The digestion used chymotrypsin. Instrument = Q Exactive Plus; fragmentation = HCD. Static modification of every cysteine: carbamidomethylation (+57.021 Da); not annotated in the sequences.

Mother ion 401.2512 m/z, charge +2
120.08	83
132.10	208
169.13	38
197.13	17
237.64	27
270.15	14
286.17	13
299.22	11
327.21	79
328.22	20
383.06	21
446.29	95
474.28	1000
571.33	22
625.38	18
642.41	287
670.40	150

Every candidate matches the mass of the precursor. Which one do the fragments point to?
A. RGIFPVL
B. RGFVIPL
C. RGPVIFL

Option A.

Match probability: 98%
Peak identities:
- 120.08: imm(F)
- 132.10: y1
- 169.13: internal-PV-CO
- 197.13: internal-PV
- 237.64: b4(2+)
- 286.17: b5(2+)
- 299.22: a3
- 327.21: b3
- 328.22: y3
- 446.29: a4
- 474.28: b4
- 571.33: b5
- 642.41: a6
- 670.40: b6